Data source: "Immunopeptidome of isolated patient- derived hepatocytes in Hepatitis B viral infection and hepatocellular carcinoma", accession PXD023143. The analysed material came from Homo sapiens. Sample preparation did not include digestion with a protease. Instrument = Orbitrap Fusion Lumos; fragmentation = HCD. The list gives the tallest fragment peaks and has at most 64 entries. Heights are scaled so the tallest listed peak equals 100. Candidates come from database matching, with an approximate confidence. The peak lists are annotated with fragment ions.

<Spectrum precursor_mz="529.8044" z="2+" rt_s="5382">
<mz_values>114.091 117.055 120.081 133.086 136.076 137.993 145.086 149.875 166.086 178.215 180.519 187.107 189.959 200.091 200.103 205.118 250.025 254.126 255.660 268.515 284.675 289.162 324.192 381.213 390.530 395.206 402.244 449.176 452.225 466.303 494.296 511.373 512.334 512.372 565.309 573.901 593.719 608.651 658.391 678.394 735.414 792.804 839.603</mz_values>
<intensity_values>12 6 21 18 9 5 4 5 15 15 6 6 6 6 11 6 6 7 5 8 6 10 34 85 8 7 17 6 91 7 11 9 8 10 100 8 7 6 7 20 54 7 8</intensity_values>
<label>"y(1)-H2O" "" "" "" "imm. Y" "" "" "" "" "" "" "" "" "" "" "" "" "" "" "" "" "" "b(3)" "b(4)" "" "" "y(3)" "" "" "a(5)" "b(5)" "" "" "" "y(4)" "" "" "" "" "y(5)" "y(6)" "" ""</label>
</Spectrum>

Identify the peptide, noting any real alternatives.
[-17.0265]-QIVGLYNRL
Estimated probability: 0.99

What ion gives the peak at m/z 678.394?
Ion y(5) is the peak at m/z 678.394: the last 5 residues (LYNRL), charge 1+.